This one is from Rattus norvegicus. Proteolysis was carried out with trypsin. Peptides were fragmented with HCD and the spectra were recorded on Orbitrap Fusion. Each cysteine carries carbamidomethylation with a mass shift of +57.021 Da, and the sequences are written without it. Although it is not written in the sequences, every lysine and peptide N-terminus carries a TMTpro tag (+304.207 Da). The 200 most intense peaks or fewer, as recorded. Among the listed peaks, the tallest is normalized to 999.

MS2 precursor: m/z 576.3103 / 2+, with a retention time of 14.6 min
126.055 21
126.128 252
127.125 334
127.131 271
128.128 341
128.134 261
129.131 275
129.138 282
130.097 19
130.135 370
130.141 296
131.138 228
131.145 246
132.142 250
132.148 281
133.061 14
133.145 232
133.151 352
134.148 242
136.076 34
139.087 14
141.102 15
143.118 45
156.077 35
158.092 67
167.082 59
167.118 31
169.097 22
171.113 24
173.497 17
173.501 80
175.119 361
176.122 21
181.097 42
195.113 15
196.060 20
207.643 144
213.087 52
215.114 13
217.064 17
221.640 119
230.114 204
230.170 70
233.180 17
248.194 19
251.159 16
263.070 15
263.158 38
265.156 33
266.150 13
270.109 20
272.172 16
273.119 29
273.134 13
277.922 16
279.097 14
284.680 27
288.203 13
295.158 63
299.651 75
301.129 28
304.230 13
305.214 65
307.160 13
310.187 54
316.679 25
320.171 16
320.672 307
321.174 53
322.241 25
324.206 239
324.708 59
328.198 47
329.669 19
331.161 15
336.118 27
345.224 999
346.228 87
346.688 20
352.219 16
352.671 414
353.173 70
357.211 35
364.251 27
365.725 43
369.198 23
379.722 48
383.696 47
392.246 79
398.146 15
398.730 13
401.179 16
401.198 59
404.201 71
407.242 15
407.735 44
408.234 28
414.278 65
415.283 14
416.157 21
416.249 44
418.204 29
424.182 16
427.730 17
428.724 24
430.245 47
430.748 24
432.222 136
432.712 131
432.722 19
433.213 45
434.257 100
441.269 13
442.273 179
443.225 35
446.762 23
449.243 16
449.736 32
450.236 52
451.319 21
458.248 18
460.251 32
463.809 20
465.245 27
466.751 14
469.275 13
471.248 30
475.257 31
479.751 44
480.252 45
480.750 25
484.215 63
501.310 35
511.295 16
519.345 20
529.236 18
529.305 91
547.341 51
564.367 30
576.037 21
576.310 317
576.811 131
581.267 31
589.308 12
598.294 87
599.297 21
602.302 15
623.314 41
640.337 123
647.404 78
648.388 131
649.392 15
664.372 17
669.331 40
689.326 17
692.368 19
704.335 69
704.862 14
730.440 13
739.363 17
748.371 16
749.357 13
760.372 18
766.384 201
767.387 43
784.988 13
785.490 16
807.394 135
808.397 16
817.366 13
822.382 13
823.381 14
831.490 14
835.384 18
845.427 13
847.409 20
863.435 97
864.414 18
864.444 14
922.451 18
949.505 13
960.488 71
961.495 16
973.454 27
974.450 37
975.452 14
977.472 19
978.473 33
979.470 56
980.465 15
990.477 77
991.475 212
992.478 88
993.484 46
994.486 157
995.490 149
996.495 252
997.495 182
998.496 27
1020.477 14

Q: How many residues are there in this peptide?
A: 7 residues long.

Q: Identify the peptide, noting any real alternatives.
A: SHYDGIR
Assignment confidence: firm, 98%
Close rivals: -

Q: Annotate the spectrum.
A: 126.128 is reporter, 127.125 is reporter, 127.131 is reporter, 128.128 is reporter, 128.134 is reporter, 129.131 is reporter, 129.138 is reporter, 130.135 is reporter, 130.141 is reporter, 131.138 is reporter, 131.145 is reporter, 132.142 is reporter, 132.148 is reporter, 133.145 is reporter, 133.151 is reporter, 134.148 is reporter, 136.076 is imm Y, 158.092 is y_1-NH3+, 175.119 is y_1+, 176.122 is y_1+ iso1, 288.203 is y_2+, 305.214 is whole tag, 328.198 is y_3-NH3+, 336.118 is int. YDG, 345.224 is y_3+, 346.228 is y_3+ iso1, 364.251 is a_1+, 392.246 is b_1+, 404.201 is b_4++, 416.157 is int. HYD, 432.712 is b_5++, 433.213 is b_5++ iso1, 443.225 is y_4-NH3+, 460.251 is y_4+, 480.252 is b_6-H2O++, 480.750 is b_6-H2O++ iso1, 501.310 is a_2+, 511.295 is b_2-H2O+, 529.305 is b_2+, 576.310 is prec++, 576.811 is prec++ iso1, 623.314 is y_5+, 664.372 is a_3+, 692.368 is b_3+, 760.372 is y_6+, 807.394 is b_4+, 808.397 is b_4+ iso1, 864.414 is b_5+

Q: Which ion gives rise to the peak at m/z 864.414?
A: The signal at m/z 864.414 is annotated b_5+: the first 5 residues (SHYDG), charge 1+.

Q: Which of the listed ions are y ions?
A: y1, y2, y3, y4, y5 and y6.